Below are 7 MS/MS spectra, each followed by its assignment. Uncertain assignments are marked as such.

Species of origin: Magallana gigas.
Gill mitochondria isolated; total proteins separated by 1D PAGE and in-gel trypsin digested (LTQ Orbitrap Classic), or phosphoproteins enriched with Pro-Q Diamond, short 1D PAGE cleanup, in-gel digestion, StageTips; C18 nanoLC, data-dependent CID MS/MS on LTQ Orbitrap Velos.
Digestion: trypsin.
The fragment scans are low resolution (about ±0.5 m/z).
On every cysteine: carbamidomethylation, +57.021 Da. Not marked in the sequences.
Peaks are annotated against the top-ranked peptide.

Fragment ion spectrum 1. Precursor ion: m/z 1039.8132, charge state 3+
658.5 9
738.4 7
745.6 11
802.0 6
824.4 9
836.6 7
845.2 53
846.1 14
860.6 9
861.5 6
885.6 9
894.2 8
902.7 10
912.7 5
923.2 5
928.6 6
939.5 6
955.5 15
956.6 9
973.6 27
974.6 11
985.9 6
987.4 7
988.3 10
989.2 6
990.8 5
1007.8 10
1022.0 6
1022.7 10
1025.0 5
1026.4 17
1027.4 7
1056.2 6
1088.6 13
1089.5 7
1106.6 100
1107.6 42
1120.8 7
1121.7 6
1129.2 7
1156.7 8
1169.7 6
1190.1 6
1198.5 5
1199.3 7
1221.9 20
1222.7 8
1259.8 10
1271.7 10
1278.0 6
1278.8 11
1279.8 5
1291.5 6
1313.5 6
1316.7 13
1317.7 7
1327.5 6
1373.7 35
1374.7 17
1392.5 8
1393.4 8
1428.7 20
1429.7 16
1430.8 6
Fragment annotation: no ion series assigned
Plausible peptides: none found

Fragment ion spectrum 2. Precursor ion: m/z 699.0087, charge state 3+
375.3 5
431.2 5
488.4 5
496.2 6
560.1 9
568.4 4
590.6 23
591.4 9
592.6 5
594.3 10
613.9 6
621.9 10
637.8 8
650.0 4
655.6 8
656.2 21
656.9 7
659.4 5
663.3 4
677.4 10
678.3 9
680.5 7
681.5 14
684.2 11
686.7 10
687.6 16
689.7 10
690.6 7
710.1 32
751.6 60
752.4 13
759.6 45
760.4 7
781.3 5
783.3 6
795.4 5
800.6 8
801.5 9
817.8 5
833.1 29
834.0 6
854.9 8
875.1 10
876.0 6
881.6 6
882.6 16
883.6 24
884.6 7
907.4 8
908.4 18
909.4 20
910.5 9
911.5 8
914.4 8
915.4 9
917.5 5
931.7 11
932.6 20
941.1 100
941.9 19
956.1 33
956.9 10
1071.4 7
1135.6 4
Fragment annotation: 431.2: b4+; 496.2: y10++; 659.4: b6-H2O+; 677.4: b6+; 680.5: b13-H2O++; 681.5: y13++; 689.7: b13++; 710.1: y14++; 759.6: y15++; 817.8: b15++; 833.1: y16++; 883.6: y17++; 941.1: y18++
Plausible peptides:
1. DVDTFVGQLESEGEKVGGTK (confidence 90%)
Theoretical neutral mass: 2094.0117 Da
Mass error: -3.5 ppm

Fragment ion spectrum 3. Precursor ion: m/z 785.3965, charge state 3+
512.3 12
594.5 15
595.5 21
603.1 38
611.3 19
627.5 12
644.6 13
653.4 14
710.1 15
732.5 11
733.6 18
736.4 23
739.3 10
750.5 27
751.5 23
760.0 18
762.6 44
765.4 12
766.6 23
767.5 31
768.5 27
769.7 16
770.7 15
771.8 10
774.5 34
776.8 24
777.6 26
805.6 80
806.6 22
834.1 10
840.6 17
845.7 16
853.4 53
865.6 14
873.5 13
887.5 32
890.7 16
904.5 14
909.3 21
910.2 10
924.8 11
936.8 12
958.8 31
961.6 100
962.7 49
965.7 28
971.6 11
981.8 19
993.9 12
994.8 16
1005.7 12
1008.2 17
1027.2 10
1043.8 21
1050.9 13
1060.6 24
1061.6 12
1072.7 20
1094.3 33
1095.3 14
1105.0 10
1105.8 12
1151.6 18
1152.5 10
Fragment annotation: no ion series assigned
Plausible peptides: no peptide assigned

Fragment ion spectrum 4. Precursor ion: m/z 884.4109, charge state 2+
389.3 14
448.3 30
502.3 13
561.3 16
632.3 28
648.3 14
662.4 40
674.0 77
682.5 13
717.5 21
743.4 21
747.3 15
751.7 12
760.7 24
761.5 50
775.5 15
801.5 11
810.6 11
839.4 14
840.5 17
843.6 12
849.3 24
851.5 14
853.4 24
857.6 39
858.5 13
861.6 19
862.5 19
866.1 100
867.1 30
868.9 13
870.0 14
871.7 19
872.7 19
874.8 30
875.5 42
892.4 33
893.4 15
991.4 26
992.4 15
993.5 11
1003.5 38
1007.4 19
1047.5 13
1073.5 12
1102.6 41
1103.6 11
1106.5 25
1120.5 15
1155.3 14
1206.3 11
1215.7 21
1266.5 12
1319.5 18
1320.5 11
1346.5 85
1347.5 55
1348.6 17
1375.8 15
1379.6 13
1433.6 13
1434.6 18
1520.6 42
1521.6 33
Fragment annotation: no ion series assigned
Plausible peptides: no peptide assigned

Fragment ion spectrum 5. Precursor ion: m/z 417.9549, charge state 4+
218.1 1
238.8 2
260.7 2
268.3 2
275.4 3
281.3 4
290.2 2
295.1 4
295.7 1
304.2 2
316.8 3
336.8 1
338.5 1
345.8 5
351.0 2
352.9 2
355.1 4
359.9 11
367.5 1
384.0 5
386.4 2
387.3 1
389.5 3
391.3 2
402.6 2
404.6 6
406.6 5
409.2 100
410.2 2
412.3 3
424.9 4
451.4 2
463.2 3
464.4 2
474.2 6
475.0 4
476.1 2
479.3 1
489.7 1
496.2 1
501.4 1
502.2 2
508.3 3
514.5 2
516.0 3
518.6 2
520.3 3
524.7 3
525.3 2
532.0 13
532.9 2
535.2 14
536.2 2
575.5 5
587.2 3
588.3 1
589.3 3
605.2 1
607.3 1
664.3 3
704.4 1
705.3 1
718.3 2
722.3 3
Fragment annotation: 359.9: y6++; 391.3: b3+; 474.2: y8++; 520.3: b4+; 532.0: y9++; 575.5: y10++; 589.3: b5-H2O+; 722.3: b6+
Plausible peptides:
1. FDQESDTKLGYHTK (confidence 65%)

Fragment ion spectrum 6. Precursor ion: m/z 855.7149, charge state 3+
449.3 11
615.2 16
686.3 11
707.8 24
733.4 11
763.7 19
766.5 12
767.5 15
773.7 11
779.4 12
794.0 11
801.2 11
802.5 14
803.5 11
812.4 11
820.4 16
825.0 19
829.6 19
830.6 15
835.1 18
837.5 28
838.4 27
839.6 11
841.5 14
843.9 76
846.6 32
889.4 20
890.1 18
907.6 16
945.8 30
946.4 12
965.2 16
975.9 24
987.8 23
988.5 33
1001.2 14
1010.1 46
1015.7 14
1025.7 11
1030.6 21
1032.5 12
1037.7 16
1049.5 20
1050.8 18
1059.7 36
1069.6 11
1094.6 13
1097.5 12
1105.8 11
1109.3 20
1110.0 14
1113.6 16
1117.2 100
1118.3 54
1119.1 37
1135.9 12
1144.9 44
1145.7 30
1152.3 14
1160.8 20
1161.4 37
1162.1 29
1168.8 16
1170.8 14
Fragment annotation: no ion series assigned
Plausible peptides: unidentified

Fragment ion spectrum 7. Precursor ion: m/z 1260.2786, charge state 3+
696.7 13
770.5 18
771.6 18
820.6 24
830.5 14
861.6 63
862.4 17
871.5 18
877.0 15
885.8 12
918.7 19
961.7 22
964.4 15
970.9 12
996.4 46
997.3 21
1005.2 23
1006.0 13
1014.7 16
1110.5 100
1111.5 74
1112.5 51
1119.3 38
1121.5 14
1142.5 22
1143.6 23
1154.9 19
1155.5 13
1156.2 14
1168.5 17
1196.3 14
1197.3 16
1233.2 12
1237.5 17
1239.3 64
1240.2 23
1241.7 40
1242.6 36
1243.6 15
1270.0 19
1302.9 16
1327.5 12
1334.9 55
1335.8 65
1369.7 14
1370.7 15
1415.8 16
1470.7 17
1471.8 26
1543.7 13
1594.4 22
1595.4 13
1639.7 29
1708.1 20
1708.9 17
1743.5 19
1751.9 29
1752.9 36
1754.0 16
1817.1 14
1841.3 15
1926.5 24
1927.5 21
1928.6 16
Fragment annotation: 820.6: b14++; 970.9: b17++; 1014.7: b18++; 1110.5: y11+; 1111.5: y11+ isotope; 1119.3: b20++; 1143.6: b10+; 1241.7: y12+; 1242.6: y12+ isotope; 1334.9: b24++; 1369.7: y13+; 1470.7: y14+; 1639.7: b14+; 1708.1: b32++; 1743.5: b33++; 1751.9: y17+; 1752.9: y17+ isotope; 1817.1: b34++ or y34-H2O++
Plausible peptides:
1. QMPVHYGSQDLHFVTISSPLATQMPQASGAAYAFK (confidence 90%)
Theoretical neutral mass: 3777.8283 Da
Mass error: -3.8 ppm